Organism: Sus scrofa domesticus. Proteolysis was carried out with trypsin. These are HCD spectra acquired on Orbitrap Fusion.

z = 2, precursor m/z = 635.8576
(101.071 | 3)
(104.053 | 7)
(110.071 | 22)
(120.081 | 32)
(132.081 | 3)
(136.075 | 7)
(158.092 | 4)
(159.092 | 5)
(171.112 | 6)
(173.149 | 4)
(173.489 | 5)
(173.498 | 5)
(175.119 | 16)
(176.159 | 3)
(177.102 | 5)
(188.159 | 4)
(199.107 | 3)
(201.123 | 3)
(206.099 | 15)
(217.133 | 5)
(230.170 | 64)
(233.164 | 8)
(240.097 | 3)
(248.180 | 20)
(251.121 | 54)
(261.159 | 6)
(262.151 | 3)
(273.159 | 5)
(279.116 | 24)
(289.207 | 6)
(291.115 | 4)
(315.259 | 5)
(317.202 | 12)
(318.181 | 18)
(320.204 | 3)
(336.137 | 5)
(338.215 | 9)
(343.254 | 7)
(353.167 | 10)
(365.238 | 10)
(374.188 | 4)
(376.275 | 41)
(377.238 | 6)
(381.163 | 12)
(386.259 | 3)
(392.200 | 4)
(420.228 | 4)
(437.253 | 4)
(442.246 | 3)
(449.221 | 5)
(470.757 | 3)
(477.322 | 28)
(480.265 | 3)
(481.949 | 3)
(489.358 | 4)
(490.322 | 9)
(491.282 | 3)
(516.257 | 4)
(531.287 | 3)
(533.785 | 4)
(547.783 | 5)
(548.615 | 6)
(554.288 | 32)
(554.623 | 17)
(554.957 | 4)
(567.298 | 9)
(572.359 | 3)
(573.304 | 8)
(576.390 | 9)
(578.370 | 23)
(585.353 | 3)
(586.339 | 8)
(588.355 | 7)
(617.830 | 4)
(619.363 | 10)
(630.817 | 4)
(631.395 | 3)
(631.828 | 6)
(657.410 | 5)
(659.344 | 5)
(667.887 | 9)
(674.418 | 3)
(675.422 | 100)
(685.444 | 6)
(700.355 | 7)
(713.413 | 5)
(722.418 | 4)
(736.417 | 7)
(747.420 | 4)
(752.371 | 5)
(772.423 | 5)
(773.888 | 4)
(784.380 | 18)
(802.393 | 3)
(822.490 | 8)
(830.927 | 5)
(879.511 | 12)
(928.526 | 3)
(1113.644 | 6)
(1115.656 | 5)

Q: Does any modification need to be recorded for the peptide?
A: Yes, specifically a TMT 6/10/11-plex tag on K9.

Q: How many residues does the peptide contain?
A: It has 9 residues.

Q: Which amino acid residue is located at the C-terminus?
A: That is lysine (K).

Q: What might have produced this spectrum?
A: MFLGFPTTK[+229.1629], probability 99%

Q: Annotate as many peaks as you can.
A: 376.275 y1 | 477.322 y2 | 578.370 y3 | 675.422 y4 | 338.215 y4^2 | 822.490 y5 | 879.511 y6 | 279.116 b2 | 392.200 b3 | 449.221 b4 | 657.410 y4-18 | 374.188 b3-18 | 251.121 a2 | 318.181 FLG internal | 104.053 imm M | 120.081 imm F | 230.170 cleaved tag

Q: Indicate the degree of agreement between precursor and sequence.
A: We calculate m/z 635.8570, so the error is +1.0 ppm.

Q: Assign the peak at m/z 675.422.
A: The annotation at m/z 675.422 is y4, which stands for the last 4 residues (PTTK), charge 1+.

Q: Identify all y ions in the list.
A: y1, y2, y3, y4, y5 and y6.